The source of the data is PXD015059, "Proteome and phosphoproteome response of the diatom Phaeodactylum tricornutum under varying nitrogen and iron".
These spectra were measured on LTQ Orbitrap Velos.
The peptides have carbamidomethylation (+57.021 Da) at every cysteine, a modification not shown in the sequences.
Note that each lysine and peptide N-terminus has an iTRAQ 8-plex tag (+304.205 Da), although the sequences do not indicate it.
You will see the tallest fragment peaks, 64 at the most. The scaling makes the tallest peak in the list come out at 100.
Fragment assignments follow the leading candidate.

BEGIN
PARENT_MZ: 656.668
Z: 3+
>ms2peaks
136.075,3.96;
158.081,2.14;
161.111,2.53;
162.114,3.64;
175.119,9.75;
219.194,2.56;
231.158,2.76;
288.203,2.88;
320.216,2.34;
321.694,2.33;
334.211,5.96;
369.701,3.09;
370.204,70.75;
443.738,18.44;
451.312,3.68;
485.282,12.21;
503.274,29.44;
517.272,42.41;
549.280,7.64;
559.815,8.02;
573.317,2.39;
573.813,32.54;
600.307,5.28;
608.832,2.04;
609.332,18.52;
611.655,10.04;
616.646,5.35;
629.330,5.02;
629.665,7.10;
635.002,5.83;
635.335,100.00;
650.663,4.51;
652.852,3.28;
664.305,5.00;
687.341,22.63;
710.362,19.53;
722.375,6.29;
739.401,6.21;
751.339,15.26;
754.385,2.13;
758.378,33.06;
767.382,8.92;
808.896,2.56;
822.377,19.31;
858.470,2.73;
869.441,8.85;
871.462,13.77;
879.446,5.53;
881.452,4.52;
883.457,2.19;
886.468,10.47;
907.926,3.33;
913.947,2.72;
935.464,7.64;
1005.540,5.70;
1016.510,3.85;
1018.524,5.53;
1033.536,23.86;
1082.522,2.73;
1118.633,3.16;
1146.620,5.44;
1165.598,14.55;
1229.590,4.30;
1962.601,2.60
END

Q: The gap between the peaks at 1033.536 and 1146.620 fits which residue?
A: The gap amounts to 113.084; the matching residue is leucine or isoleucine (L/I) at residue mass 113.084.

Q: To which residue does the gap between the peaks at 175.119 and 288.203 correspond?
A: Difference 113.084, in line with leucine or isoleucine (L/I) (residue mass 113.084).

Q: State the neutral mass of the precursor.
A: 1966.982 Da; that is (m/z − 1.00728) times 3.

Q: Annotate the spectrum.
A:
imm Y 136.075
y1+ 175.119
b1++ 231.158
y2+ 288.203
b3++ 370.204
b4++ 443.738
y4-CH4SO+ 485.282
b5++ 517.272
y4+ 549.280
b6++ 573.813
y5-CH4SO+ 600.307
b7++ 609.332
p-CH4SO+++ 635.335
p-H2O+++ 650.663
b8++ 652.852
y5+ 664.305
y6-CH4SO+ 687.341
b9++ 710.362
b3-NH3+ 722.375
b3+ 739.401
y6+ 751.339
b10-H2O++ 758.378
b10++ 767.382
y7+ 822.377
a4+ 858.470
b4-NH3+ 869.441
y8-CH4SO+ 871.462
b4+ 886.468
y8+ 935.464
a5+ 1005.540
b5-NH3+ 1016.510
y9-CH4SO+ 1018.524
b5+ 1033.536
y9+ 1082.522
a6+ 1118.633
b6+ 1146.620
y10-CH4SO+ 1165.598
y10+ 1229.590

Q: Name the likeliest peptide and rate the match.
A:
  RYDFFLASDNM(ox)IR: very high, 99%

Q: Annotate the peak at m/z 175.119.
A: m/z 175.119 corresponds to y1+, i.e. the last residue (R), charge 1+.

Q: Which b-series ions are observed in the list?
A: b1, b3, b4, b5, b6, b7, b8, b9 and b10.

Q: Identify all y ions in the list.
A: y1, y2, y4, y5, y6, y7, y8, y9 and y10.